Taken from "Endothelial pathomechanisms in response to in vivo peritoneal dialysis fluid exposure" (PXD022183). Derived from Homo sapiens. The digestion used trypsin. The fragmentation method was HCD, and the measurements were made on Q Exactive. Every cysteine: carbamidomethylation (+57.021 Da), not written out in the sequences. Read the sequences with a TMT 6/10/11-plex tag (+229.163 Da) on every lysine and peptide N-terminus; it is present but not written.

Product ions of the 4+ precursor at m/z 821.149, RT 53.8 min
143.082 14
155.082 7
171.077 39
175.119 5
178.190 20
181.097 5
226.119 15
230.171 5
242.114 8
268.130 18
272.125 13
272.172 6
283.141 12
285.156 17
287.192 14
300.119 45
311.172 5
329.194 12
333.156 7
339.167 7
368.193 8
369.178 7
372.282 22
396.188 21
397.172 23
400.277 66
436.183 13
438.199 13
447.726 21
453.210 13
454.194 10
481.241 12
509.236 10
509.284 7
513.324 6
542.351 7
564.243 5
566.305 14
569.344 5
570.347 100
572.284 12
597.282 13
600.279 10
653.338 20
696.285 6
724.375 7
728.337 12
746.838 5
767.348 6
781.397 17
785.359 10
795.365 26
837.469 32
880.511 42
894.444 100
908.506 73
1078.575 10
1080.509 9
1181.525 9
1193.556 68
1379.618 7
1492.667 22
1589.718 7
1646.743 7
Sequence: GLP(ox)GPP(ox)GAP(ox)GPQGFQGPPGEPGEPGASGPMGPR
Estimated confidence: long shot
Precursor neutral mass: 3280.567 Da
Matched peaks: 175.119 y1; 226.119 PGA internal; 230.171 cleaved tag; 242.114 P(ox)GA internal; 268.130 P(ox)GP internal; 272.172 y2; 283.141 GPQ internal; 287.192 b1; 329.194 y3; 333.156 QGF internal; 339.167 PP(ox)GA internal; 372.282 a2; 396.188 P(ox)GPQ internal; 400.277 b2; 438.199 P(ox)GPP(ox)G internal; 453.210 P(ox)GPQG internal; 509.236 P(ox)GPP(ox)GA internal; 513.324 b3; 542.351 a4; 570.347 b4; 597.282 y6-NH3; 600.279 P(ox)GPQGF internal; 837.469 b7; 880.511 a8; 908.506 b8; 1078.575 b10